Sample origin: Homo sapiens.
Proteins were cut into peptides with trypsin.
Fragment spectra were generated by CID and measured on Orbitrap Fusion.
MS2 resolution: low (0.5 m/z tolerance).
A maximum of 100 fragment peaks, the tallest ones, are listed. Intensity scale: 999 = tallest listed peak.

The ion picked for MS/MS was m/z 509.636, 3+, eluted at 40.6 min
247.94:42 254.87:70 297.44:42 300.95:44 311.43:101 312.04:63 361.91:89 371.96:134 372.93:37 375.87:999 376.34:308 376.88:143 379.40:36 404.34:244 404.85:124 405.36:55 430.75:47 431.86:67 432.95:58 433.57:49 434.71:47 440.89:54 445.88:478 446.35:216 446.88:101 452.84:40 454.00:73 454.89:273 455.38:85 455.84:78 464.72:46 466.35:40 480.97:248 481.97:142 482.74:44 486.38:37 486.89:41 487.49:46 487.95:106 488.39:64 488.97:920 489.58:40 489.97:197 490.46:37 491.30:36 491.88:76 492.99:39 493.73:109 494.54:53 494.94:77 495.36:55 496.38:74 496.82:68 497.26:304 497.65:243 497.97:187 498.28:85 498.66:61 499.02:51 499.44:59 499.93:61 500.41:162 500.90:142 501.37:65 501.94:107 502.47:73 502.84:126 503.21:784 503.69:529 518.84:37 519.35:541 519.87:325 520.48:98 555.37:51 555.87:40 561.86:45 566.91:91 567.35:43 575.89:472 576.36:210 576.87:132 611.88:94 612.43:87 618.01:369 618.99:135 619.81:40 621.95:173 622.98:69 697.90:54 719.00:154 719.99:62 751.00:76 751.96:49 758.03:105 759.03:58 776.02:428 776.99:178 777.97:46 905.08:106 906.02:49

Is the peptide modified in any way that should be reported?
Yes, the peptide is modified: a TMT 6/10/11-plex tag on the N-terminus and a TMT 6/10/11-plex tag on K10.

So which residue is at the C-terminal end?
Lysine, K.

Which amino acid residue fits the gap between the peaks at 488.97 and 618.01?
The spacing of 129.04 matches glutamate (E), whose residue mass is 129.04.

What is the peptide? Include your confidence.
(tmt)-AAHLEGTELK(tmt)
Confidence: high
Lower-ranked matches: none close

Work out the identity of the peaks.
y2	488.97
prec-H2O^3	503.21
b8^2	519.35
b7-H2O^2	445.88
b9^2	575.89
y5	776.02
y3	618.01
b5^2	376.34
b7^2	454.89
a3	480.97
b6^2	404.34
y5 13C	776.99
b4	621.95
y4	719.00
y3 13C	618.99
b2	371.96
y6	905.08
b4^2	311.43
b5	751.00
b4 13C	622.98
y4 13C	719.99
y6 13C	906.02
b1	300.95
b2 13C	372.93